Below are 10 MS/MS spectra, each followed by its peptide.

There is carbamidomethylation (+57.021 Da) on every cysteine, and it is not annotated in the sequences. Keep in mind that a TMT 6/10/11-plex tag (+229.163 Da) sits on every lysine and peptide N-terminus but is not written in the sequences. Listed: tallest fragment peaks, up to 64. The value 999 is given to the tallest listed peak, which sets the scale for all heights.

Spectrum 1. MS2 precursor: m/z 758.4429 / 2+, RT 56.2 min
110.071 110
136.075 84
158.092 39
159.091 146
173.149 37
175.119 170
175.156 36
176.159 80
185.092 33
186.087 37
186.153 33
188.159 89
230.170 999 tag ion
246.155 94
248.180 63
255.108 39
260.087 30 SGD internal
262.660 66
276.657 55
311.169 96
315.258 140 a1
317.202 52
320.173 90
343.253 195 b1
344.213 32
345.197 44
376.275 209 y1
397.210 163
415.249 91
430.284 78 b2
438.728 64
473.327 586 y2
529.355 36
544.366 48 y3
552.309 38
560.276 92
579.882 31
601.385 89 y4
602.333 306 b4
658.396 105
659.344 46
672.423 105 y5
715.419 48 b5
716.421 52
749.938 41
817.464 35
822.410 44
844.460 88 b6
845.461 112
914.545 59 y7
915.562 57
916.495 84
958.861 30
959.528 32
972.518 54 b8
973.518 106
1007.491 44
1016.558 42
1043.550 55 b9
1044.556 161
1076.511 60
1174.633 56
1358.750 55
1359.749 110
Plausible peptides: {"LSGDLEAGAPK": "99%"}
Intensity explained: 48%

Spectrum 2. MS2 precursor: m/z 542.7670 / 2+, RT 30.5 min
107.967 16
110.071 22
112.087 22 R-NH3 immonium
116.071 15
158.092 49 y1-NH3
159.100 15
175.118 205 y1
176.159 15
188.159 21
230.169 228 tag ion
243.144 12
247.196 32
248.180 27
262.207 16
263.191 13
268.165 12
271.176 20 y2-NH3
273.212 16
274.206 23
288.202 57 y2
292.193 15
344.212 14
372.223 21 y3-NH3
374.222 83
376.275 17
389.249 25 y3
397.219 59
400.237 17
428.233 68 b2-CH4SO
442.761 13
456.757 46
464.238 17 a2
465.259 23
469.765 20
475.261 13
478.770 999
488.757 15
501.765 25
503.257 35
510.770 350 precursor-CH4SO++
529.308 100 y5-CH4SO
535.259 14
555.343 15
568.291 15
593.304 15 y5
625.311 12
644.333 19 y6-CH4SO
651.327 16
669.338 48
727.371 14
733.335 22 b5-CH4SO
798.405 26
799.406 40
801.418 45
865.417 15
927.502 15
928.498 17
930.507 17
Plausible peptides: {"M(+15.99)DGM(+15.99)TIR": "90%"}
Intensity explained: 38%

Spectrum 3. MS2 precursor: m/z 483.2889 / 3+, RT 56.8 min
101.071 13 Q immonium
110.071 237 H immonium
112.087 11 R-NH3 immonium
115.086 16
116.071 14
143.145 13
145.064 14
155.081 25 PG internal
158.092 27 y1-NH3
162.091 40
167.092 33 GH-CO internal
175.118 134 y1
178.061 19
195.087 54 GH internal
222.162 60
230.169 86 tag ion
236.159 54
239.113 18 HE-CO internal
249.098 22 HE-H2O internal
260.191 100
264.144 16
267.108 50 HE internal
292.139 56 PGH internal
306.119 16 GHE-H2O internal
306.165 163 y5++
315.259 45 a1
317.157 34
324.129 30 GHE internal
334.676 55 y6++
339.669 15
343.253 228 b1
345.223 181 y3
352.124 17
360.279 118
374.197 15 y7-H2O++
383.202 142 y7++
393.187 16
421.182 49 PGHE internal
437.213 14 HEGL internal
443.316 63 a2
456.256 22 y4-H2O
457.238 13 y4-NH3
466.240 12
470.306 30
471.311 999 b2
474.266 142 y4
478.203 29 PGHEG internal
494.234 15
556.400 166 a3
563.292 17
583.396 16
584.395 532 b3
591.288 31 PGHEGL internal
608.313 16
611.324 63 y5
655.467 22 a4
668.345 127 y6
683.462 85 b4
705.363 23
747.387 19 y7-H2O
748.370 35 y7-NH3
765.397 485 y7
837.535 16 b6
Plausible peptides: {"LQLVPGHEGLR": "99%"}
Intensity explained: 87%

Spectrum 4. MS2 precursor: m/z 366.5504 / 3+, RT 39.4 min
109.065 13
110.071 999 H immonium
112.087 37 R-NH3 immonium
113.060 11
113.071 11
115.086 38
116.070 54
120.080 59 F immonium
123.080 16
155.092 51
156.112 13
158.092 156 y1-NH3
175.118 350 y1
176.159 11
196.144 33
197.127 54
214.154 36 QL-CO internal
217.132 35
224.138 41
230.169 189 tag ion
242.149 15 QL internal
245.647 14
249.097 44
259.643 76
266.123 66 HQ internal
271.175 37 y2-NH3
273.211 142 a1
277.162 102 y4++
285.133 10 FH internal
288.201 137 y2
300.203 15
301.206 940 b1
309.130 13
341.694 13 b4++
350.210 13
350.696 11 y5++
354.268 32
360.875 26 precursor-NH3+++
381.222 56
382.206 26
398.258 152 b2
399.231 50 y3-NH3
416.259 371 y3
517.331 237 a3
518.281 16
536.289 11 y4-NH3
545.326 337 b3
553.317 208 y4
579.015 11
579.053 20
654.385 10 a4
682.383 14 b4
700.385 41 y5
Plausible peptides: {"APFHQLR": "99%"}
Intensity explained: 87%

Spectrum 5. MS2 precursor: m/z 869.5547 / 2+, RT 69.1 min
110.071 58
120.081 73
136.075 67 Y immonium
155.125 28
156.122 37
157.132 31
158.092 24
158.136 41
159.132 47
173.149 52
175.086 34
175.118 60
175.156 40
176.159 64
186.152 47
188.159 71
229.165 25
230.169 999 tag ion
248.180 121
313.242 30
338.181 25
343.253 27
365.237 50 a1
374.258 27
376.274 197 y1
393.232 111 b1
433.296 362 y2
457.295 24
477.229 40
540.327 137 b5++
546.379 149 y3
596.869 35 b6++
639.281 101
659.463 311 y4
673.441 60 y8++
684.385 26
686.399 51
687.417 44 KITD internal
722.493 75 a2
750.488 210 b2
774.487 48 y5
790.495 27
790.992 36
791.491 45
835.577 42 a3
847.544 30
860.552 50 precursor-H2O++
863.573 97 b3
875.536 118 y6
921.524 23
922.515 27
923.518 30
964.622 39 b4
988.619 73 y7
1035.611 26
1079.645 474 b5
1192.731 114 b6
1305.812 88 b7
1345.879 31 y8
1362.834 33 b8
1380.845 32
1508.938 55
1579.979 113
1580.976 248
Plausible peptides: {"YKITDIIGK": "99%"}
Intensity explained: 68%

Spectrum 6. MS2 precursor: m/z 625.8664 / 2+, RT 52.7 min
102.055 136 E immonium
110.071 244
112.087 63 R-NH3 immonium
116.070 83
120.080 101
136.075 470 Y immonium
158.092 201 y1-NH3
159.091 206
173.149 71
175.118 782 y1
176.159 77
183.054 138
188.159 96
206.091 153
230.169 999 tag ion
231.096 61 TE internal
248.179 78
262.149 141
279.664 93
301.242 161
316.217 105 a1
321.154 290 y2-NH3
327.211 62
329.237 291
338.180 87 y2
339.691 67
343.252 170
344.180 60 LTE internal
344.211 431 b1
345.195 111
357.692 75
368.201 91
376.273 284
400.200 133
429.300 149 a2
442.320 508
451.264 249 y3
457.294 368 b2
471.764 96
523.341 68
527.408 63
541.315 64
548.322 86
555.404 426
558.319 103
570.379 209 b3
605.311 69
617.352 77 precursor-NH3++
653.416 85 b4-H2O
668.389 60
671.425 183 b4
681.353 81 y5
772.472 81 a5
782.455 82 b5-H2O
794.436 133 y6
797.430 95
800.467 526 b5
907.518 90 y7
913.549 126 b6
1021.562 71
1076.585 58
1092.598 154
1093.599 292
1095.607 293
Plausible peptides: {"NILTEIYR": "99%"}
Intensity explained: 53%

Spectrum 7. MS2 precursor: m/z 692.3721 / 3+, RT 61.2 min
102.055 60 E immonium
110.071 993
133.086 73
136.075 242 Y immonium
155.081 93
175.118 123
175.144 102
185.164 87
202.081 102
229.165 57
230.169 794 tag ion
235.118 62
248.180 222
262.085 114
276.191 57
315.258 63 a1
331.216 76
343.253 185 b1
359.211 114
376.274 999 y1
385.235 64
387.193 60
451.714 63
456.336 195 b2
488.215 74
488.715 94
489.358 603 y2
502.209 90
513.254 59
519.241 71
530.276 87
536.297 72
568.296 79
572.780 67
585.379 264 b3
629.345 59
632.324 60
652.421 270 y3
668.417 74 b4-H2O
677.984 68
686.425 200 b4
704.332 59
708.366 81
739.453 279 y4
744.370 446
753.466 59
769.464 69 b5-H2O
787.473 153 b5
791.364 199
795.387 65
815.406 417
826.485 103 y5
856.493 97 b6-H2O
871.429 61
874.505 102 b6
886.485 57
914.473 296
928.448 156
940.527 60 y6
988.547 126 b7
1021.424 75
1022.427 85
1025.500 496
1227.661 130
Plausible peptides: {"LIETTSNM(+15.99)NSSYIK": "99%"}
Intensity explained: 45%

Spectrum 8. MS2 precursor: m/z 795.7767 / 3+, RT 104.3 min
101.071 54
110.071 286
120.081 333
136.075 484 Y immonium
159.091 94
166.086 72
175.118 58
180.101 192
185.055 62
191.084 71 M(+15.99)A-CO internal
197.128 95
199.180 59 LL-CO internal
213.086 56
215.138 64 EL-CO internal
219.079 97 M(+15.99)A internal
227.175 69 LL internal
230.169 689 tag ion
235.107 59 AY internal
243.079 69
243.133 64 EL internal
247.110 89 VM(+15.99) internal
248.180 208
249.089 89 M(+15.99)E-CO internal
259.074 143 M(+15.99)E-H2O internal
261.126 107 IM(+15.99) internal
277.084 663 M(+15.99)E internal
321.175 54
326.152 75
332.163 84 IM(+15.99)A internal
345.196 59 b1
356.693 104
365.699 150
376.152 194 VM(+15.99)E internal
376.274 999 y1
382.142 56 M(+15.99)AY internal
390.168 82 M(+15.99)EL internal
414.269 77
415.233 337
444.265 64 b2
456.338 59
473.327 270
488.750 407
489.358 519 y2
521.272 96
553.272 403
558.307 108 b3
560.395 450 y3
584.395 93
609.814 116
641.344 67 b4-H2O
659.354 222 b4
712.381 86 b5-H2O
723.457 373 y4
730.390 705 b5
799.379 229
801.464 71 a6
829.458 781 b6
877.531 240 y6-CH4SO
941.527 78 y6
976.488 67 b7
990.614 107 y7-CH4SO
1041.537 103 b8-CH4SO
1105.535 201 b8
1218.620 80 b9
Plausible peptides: {"DVNTAVM(+15.99)ELLIM(+15.99)AYALK": "99%"}
Intensity explained: 68%

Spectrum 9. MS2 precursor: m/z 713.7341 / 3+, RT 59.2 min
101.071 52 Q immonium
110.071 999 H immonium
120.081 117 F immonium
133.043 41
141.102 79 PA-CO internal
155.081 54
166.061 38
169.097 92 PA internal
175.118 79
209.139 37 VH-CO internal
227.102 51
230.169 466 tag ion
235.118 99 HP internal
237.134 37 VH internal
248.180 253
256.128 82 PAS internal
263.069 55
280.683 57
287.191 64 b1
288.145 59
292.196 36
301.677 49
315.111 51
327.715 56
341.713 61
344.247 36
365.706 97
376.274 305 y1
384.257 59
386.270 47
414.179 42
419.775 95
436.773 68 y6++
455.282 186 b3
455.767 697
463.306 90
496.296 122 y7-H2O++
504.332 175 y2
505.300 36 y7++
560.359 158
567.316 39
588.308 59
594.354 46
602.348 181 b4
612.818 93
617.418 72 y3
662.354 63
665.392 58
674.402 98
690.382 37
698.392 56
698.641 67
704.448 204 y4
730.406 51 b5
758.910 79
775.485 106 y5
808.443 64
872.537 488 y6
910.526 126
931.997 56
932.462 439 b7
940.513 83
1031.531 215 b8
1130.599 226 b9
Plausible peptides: {"GPAFQSDVVHPASLQK": "99%"}
Intensity explained: 60%

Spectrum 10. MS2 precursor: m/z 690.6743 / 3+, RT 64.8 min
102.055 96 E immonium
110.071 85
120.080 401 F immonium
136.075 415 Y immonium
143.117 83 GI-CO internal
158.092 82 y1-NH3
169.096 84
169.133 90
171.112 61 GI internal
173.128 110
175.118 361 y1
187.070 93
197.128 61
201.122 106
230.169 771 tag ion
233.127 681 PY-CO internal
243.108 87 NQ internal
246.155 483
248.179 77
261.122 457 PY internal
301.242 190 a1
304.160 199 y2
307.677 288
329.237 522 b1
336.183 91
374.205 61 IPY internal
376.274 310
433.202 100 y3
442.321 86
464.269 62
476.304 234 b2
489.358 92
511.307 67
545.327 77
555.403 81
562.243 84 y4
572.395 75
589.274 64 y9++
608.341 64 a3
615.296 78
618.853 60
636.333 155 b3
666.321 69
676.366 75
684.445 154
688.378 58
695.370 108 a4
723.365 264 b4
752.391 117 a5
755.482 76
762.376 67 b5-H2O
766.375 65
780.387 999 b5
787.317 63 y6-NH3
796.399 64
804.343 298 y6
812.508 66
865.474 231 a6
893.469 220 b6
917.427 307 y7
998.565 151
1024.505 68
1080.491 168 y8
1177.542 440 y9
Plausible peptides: {"VFCSGIPYLNQEEER": "99%"}
Intensity explained: 71%

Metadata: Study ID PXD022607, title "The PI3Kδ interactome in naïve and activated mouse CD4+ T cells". Source species: Mus musculus. Sample conditions: material: CD4+ T cell blasts; extract: streptavidin affinity purification; mixed: p110δ-AviTag vs control pull-down, unstimulated vs TCR-stimulated. Proteolytic enzyme: trypsin. Spectra were recorded on Q Exactive Plus using HCD fragmentation.